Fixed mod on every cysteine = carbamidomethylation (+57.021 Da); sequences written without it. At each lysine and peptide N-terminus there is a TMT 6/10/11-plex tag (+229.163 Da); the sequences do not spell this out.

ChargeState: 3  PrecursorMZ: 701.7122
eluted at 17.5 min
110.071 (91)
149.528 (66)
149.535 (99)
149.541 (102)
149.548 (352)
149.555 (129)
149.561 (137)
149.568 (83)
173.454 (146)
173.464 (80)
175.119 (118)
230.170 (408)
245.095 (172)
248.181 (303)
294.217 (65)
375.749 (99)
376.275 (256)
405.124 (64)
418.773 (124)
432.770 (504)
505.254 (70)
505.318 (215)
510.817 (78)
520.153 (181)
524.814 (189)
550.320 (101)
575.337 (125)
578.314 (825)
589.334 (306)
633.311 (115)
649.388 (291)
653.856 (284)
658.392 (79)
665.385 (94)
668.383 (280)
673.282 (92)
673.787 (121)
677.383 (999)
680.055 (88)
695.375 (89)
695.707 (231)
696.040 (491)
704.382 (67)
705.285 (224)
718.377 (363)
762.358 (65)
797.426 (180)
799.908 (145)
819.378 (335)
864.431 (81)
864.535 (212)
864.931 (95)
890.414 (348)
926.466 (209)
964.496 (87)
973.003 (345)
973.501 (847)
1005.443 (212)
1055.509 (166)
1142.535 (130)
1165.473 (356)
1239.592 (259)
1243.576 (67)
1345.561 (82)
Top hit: KYNPSEEEYEK, probability 99%
Formula: C86[13C]12H150N17[15N]3O30
Calculated mass: 2102.1140 Da
Error: +0.3 ppm
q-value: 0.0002
Species: Homo sapiens
Measured neutral mass: 2102.115 Da
Explained peaks:
- tag ion, 230.170
- b1++, 294.217
- b2++, 375.749
- y1, 376.275
- b3++, 432.770
- y2, 505.318
- b5++, 524.814
- b6++, 589.334
- b7++, 653.856
- y3, 668.383
- prec-H2O+++, 695.707
- prec-NH3+++, 696.040
- b8++, 718.377
- y4, 797.426
- b9++, 799.908
- b10++, 864.431
- b3, 864.535
- b10++ M+1, 864.931
- y5, 926.466
- y6, 1055.509
- y7, 1142.535
- y8, 1239.592

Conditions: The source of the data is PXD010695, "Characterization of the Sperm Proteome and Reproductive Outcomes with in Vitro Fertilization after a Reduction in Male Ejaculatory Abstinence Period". Origin (species): Homo sapiens. Sample conditions: material: sperm from semen; clinical group: normal. The proteins had been digested by trypsin. Instrument and fragmentation method: Orbitrap Fusion, HCD.